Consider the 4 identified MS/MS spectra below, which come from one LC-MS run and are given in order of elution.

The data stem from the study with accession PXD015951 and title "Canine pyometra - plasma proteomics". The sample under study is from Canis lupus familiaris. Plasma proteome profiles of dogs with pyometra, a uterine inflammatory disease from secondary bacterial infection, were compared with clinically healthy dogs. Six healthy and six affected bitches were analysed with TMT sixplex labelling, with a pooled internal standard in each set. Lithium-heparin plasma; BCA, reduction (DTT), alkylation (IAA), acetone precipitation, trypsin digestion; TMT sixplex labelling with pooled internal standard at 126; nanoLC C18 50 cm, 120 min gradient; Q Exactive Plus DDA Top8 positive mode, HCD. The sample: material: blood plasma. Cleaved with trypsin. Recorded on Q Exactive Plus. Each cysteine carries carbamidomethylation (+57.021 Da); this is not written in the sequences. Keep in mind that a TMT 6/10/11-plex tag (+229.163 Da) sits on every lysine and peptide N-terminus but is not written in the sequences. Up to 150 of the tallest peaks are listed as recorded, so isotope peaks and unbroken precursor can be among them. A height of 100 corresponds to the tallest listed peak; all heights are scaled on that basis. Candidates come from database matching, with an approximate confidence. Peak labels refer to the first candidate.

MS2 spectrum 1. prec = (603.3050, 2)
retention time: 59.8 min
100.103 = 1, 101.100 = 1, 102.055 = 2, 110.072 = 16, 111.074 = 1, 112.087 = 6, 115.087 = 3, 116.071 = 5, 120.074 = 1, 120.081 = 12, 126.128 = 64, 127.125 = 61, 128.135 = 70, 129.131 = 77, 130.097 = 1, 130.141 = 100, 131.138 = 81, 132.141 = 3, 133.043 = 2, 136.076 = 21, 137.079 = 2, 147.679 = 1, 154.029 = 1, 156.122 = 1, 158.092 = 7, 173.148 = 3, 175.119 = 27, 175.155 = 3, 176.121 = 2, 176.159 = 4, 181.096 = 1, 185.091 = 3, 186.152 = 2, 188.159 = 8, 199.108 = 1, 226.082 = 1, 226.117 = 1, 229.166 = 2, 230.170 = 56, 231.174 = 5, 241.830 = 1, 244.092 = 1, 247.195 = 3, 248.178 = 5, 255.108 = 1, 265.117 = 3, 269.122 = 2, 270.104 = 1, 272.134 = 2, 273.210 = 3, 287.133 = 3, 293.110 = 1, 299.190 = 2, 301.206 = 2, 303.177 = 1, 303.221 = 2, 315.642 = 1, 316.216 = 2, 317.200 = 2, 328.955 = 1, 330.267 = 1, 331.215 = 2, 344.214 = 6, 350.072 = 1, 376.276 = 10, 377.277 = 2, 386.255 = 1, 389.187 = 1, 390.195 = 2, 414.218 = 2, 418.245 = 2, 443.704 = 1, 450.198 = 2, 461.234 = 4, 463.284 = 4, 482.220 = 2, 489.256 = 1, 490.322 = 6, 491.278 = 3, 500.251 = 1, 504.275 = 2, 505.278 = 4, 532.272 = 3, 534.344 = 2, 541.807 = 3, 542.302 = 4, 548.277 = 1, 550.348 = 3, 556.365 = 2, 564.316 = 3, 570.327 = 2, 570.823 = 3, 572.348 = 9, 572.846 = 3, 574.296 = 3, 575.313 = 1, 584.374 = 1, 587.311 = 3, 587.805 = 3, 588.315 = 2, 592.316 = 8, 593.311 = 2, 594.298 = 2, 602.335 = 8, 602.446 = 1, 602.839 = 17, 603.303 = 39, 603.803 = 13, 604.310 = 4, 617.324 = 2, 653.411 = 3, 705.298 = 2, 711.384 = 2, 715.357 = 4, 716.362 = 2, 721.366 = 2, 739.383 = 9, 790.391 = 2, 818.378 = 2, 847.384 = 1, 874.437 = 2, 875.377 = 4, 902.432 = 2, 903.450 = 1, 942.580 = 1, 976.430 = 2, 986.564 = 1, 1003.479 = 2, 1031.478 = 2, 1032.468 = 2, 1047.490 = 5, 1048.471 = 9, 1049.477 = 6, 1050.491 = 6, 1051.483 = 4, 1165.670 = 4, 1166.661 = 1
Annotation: 175.119 y1; 875.377 y7; 331.215 b1; 418.245 b2; 505.278 b3; 592.316 b4; 739.383 b5; 902.432 b6; 1031.478 b7; 158.092 y1-NH3; 287.133 y2-NH3; 450.198 y3-NH3; 574.296 b4-H2O; 721.366 b5-H2O; 303.221 a1; 564.316 a4; 711.384 a5; 1003.479 a7; 594.298 precursor-H2O^2; 102.055 E immonium; 112.087 R-NH3 immonium; 120.081 F immonium; 136.076 Y immonium; 230.170 whole tag; 126.128 reporter; 127.125 reporter; 128.135 reporter; 129.131 reporter; 130.141 reporter; 131.138 reporter; 132.141 reporter isotope; 137.079 Y immonium isotope; 176.121 y1 isotope; 231.174 whole tag isotope
Possible identities:
#1 TSSSFYER: 0.98
Calculated monoisotopic mass: 1204.5927 Da
Backbone bonds with an ion: 7 of 7
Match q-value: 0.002
Source protein: Carboxypeptidase B2 (CPB2, A0A8C0SRM1)

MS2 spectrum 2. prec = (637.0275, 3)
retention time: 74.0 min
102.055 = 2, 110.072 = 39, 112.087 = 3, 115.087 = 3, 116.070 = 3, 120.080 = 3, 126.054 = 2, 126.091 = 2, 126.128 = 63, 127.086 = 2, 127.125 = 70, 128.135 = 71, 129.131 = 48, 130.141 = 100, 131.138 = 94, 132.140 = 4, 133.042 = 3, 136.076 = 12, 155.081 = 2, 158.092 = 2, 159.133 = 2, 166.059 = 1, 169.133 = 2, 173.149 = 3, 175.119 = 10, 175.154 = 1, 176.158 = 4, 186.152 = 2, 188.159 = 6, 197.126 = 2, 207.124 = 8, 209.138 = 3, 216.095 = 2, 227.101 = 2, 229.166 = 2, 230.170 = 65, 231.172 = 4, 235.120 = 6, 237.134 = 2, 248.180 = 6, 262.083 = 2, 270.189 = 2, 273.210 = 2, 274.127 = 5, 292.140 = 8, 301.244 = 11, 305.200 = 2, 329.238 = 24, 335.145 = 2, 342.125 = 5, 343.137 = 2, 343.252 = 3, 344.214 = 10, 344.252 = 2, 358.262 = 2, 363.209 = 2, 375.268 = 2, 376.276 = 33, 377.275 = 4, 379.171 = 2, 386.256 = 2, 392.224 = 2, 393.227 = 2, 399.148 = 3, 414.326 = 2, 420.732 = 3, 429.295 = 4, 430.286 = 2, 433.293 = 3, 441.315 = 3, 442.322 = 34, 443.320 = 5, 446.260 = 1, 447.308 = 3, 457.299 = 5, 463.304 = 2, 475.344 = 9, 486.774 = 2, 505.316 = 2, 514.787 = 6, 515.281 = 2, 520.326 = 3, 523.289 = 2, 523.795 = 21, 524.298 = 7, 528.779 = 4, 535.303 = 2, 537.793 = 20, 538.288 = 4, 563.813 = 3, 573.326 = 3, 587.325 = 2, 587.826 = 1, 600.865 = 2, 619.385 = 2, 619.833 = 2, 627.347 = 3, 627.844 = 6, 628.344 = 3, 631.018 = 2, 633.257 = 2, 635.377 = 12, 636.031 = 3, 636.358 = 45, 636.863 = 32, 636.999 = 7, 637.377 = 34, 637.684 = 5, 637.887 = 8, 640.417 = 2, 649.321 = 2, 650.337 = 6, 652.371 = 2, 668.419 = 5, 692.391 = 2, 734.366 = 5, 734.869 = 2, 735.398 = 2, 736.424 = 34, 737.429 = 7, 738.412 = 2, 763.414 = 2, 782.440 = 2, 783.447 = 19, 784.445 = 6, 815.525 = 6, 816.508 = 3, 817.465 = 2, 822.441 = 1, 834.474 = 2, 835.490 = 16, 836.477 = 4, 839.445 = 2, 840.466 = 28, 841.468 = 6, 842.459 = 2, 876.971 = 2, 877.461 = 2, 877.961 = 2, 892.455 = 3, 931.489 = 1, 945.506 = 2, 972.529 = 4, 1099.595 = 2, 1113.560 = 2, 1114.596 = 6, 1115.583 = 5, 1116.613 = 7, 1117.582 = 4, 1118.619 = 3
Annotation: 376.276 y1; 475.344 y2; 635.377 y3; 736.424 y4; 835.490 y5; 486.774 y6^2; 535.303 y7^2; 563.813 y8^2; 734.366 y11^2; 329.238 b1; 442.322 b2; 668.419 b4; 783.447 b5; 840.466 b6; 537.793 b8^2; 587.325 b9^2; 358.262 y1-H2O; 528.779 b8-H2O^2; 301.244 a1; 414.326 a2; 631.018 precursor-H2O^3; 127.086 int(GP-CO); 155.081 int(GP); 207.124 int(PH-CO); 209.138 int(HV-CO); 227.101 int(PE); 235.120 int(PH); 237.134 int(HV); 292.140 int(GPH); 399.148 int(PEDG); 102.055 E immonium; 110.072 H immonium; 133.042 C(cam) immonium; 230.170 whole tag; 126.128 reporter; 127.125 reporter; 128.135 reporter; 129.131 reporter; 130.141 reporter; 131.138 reporter; 132.140 reporter isotope; 231.172 whole tag isotope; 587.826 b9^2 isotope; 734.869 y11^2 isotope; 737.429 y4 isotope; 784.445 b5 isotope; 841.468 b6 isotope
Possible identities:
#1 VLPEDGPHVTCVK: 0.99
Calculated monoisotopic mass: 1908.0545 Da
Backbone bonds with an ion: 11 of 12
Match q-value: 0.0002

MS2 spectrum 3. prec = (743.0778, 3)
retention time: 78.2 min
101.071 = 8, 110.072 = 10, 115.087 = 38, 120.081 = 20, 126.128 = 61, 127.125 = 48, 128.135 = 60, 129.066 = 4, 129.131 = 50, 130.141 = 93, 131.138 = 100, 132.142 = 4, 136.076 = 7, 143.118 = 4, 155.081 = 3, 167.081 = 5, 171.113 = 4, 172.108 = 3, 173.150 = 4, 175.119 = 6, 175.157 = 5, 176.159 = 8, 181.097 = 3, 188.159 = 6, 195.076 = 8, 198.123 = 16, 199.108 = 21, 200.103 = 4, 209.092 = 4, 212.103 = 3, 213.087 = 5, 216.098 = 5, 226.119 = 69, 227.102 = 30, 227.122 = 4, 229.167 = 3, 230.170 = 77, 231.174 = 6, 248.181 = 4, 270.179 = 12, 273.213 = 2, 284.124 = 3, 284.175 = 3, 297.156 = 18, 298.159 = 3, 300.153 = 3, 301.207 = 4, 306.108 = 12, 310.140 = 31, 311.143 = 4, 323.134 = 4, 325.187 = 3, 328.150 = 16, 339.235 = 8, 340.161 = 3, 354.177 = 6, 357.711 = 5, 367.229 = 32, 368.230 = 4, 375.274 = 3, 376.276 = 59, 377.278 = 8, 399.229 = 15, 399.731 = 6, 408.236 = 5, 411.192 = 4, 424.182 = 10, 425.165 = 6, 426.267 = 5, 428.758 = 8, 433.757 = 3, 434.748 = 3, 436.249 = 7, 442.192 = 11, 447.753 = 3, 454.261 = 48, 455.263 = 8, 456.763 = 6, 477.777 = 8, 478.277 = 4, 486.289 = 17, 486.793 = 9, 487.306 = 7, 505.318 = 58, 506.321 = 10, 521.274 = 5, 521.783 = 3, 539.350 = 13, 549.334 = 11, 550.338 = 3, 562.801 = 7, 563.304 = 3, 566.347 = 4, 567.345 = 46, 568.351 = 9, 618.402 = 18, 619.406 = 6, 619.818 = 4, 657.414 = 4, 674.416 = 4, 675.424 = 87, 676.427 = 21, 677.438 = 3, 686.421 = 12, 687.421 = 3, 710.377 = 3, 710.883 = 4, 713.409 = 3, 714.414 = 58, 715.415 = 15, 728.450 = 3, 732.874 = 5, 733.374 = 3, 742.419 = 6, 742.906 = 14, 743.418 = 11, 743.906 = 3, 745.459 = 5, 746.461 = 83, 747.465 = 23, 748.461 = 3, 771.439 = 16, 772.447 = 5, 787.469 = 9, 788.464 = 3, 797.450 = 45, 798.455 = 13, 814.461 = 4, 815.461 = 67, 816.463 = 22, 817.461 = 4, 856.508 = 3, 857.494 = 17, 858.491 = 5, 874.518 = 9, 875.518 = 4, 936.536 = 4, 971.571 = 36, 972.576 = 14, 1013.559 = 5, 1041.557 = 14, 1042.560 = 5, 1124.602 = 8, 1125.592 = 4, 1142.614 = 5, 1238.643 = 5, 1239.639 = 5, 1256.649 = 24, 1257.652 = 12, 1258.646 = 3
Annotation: 376.276 y1; 505.318 y2; 618.402 y3; 675.424 y4; 746.461 y5; 874.518 y6; 971.571 y7; 486.289 y7^2; 367.229 b1; 454.261 b2; 567.345 b3; 284.175 b3^2; 714.414 b4; 357.711 b4^2; 815.461 b5; 408.236 b5^2; 456.763 b6^2; 1041.557 b7; 1142.614 b8; 1256.649 b9; 487.306 y2-H2O; 657.414 y4-H2O; 728.450 y5-H2O; 856.508 y6-H2O; 857.494 y6-NH3; 428.758 y6-H2O^2; 477.777 y7-NH3^2; 436.249 b2-H2O; 549.334 b3-H2O; 797.450 b5-H2O; 399.229 b5-H2O^2; 447.753 b6-H2O^2; 1124.602 b8-H2O; 562.801 b8-H2O^2; 1238.643 b9-H2O; 619.818 b9-H2O^2; 732.874 b11-NH3^2; 339.235 a1; 426.267 a2; 539.350 a3; 686.421 a4; 787.469 a5; 1013.559 a7; 129.066 int(AG); 143.118 int(GL-CO); 171.113 int(GL); 172.108 int(QA-CO); 181.097 int(TP-H2O); 198.123 int(PQ-CO); 199.108 int(TP); 200.103 int(QA); 209.092 int(PE-H2O); 212.103 int(NP); 216.098 int(TN); 226.119 int(PQ); 227.102 int(PE); 297.156 int(PQA); 300.153 int(GLE); 310.140 int(TPE-H2O); 328.150 int(TPE); 340.161 int(NPQ); 354.177 int(PQAG); 442.192 int(PETN); 101.071 Q immonium; 110.072 H immonium; 120.081 F immonium; 230.170 whole tag; 126.128 reporter; 127.125 reporter; 128.135 reporter; 129.131 reporter; 130.141 reporter; 131.138 reporter; 132.142 reporter isotope; 227.122 int(PQ) isotope; 231.174 whole tag isotope; 298.159 int(PQA) isotope; 311.143 int(TPE-H2O) isotope; 368.230 b1 isotope; 377.278 y1 isotope; 399.731 b5-H2O^2 isotope; 455.263 b2 isotope; 478.277 y7-NH3^2 isotope; 486.793 y7^2 isotope; 506.321 y2 isotope; 550.338 b3-H2O isotope; 563.304 b8-H2O^2 isotope; 568.351 b3 isotope; 619.406 y3 isotope; 676.427 y4 isotope; 687.421 a4 isotope; 715.415 b4 isotope; 733.374 b11-NH3^2 isotope; 747.465 y5 isotope; 748.461 y5 2nd isotope; 798.455 b5-H2O isotope; 816.463 b5 isotope; 817.461 b5 2nd isotope; 858.491 y6-NH3 isotope; 875.518 y6 isotope; 972.576 y7 isotope; 1042.560 b7 isotope; 1239.639 b9-H2O isotope; 1257.652 b9 isotope; 1258.646 b9 2nd isotope
Possible identities:
#1 HSIFTPETNPQAGLEK: 0.99
Calculated monoisotopic mass: 2226.2050 Da
Backbone bonds with an ion: 15 of 15
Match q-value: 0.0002
Source protein: Plasminogen (PLG, P80009)

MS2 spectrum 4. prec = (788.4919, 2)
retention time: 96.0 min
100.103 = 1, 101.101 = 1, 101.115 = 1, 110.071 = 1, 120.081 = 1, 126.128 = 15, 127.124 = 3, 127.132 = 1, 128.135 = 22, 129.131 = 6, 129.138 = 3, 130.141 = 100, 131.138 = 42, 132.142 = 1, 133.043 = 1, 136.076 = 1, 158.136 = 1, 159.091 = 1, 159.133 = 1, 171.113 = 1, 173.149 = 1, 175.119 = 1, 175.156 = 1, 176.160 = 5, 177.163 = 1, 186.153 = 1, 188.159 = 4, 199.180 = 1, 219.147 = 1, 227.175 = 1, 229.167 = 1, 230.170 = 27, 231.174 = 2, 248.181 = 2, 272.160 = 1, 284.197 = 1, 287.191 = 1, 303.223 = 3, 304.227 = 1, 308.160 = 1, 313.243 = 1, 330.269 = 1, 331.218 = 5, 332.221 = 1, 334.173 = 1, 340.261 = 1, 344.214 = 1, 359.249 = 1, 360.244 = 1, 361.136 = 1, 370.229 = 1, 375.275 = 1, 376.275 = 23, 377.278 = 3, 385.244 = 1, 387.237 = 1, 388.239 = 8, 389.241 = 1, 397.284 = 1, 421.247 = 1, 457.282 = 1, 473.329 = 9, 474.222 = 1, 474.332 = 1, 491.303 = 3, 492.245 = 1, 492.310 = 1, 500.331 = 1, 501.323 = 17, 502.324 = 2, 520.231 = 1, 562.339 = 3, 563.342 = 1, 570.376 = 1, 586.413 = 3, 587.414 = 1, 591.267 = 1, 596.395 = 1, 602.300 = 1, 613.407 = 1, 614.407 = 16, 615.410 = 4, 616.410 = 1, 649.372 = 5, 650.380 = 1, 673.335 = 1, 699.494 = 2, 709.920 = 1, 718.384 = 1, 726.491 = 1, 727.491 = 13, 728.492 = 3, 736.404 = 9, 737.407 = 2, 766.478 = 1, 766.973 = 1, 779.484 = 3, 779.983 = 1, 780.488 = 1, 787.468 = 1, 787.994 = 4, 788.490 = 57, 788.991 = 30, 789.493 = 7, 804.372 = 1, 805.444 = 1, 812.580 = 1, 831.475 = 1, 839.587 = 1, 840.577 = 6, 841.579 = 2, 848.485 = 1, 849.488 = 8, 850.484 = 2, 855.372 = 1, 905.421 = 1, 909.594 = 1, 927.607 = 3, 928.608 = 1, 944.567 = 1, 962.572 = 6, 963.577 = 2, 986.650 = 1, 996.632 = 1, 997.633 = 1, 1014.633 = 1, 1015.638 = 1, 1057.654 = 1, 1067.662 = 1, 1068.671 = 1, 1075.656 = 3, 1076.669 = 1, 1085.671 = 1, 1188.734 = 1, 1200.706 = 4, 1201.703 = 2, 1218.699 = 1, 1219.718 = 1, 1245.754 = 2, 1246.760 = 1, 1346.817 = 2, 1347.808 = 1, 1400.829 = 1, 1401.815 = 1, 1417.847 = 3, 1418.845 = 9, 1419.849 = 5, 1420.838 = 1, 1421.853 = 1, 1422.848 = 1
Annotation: 376.275 y1; 491.303 y2; 562.339 y3; 649.372 y4; 736.404 y5; 849.488 y6; 962.572 y7; 1075.656 y8; 1188.734 y9; 1245.754 y10; 331.218 b1; 388.239 b2; 501.323 b3; 614.407 b4; 727.491 b5; 840.577 b6; 927.607 b7; 1014.633 b8; 1085.671 b9; 1200.706 b10; 359.249 y1-NH3; 831.475 y6-H2O; 944.567 y7-H2O; 1057.654 y8-H2O; 370.229 b2-H2O; 596.395 b4-H2O; 909.594 b7-H2O; 996.632 b8-H2O; 1067.662 b9-H2O; 303.223 a1; 360.244 a2; 473.329 a3; 586.413 a4; 699.494 a5; 812.580 a6; 986.650 a8; 779.484 precursor-H2O^2; 788.490 precursor^2; 171.113 int(GL); 199.180 int(LL-CO); 227.175 int(LL); 284.197 int(GLL); 340.261 int(LLL); 361.136 int(SSAD); 397.284 int(GLLL); 230.170 whole tag; 126.128 reporter; 127.124 reporter; 127.132 reporter; 128.135 reporter; 129.131 reporter; 129.138 reporter; 130.141 reporter; 131.138 reporter; 132.142 reporter isotope; 231.174 whole tag isotope; 304.227 a1 isotope; 332.221 b1 isotope; 377.278 y1 isotope; 389.241 b2 isotope; 474.332 a3 isotope; 492.310 y2 isotope; 502.324 b3 isotope; 563.342 y3 isotope; 587.414 a4 isotope; 615.410 b4 isotope; 616.410 b4 2nd isotope; 650.380 y4 isotope; 728.492 b5 isotope; 737.407 y5 isotope; 779.983 precursor-H2O^2 isotope; 780.488 precursor-H2O^2 2nd isotope; 788.991 precursor^2 isotope; 789.493 precursor^2 2nd isotope; 841.579 b6 isotope; 850.484 y6 isotope; 928.608 b7 isotope; 963.577 y7 isotope; 997.633 b8-H2O isotope; 1015.638 b8 isotope; 1068.671 b9-H2O isotope; 1201.703 b10 isotope; 1246.760 y10 isotope
Possible identities:
#1 TGLLLLSSADK: 0.99
Calculated monoisotopic mass: 1574.9649 Da
Backbone bonds with an ion: 10 of 10
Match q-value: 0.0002
Source protein: Inter-alpha-trypsin inhibitor heavy chain 4 (ITIH4, A0A8C0M760)